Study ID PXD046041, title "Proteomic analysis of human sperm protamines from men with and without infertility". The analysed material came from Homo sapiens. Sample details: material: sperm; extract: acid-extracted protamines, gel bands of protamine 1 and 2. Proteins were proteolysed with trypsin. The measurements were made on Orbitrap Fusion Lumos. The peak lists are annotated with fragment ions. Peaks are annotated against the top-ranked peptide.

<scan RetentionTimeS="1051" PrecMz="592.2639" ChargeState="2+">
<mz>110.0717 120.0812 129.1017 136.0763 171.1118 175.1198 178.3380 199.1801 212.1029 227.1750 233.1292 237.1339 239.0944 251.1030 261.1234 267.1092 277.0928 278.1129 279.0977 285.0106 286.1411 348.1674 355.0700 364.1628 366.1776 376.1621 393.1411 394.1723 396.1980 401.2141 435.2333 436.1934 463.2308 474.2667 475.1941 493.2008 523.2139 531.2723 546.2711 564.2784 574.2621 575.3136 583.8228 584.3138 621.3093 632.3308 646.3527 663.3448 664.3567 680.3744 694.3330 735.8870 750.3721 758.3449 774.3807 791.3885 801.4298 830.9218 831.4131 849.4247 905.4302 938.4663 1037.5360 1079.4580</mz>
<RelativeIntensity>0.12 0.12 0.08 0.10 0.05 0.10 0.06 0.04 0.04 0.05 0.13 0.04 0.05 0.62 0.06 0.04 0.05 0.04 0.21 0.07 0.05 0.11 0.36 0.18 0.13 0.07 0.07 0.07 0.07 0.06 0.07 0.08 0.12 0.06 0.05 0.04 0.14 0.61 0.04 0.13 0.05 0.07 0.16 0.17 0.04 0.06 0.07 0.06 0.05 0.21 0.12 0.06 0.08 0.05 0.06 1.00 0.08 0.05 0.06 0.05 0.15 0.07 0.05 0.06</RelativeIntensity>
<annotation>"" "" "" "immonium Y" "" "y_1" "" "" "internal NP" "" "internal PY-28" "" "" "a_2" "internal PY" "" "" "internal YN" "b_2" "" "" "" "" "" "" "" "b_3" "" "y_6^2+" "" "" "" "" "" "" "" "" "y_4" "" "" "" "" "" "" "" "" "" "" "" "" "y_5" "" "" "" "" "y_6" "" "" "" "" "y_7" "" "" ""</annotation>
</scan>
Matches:
1. DYNPYPVC(cam)R: 98%
Formula: C52H74N14O16S
Matched intensity: 44%
Protein: Stabilizer of axonemal microtubules 1 (SAXO1, Q8IYX7)
Protein positions: 108-116
Organism: Homo sapiens
Measured neutral mass: 1182.513 Da